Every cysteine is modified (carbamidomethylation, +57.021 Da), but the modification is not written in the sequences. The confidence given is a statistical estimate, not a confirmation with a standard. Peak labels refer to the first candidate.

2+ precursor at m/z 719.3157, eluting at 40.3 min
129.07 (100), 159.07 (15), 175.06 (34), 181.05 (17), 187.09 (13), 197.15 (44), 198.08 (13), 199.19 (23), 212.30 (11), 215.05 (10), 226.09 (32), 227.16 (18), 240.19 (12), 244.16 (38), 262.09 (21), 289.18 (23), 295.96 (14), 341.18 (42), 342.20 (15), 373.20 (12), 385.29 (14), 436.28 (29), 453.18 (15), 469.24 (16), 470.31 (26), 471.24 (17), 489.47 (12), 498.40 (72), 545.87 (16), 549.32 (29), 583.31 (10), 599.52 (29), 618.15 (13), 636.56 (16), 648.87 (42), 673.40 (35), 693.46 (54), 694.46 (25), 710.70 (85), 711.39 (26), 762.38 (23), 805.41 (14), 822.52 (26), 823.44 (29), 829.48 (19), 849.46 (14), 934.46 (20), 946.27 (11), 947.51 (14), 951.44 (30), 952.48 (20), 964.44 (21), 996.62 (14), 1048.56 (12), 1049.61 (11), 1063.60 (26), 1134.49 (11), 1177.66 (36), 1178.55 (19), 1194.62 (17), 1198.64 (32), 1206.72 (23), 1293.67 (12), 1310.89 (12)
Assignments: 175.06 y1+, 226.09 b2-H2O+, 244.16 b2+, 289.18 y2+, 341.18 b3-NH3+, 436.28 y3+, 469.24 b4-H2O+, 549.32 y4+, 693.46 y6+, 694.46 y6+ 13C, 710.70 precursor-H2O++, 805.41 y7-NH3+, 822.52 y7+, 934.46 y8-NH3+, 951.44 y8+, 952.48 y8+ 13C, 1194.62 y10+
Potential peptides: {"QDNEEEGSLFNR": "99%"}
Modifications: none
Elemental formula: C58H88N18O25
Precursor mass error: +0.0 ppm
Intensity explained: 34%
Source protein: acyl-CoA oxidase (MSMEG_4474, A0R0Q9)
Protein's organism: Mycolicibacterium smegmatis
Neutral mass: 1436.617 Da
Stretches of unproven order: Q1-D2, N3-E4, G7-S8

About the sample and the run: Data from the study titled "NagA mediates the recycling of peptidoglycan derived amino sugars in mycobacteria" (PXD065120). Derived from Mycolicibacterium smegmatis. Sample conditions: material: whole cells; medium: Middlebrook 7H9; time: mid-exponential phase (OD600 0.8); genotype: nagA deletion mutant. Peptides were produced with trypsin as the protease. Spectra from Orbitrap Fusion. Low-resolution MS/MS; allow 0.5 m/z on fragment masses.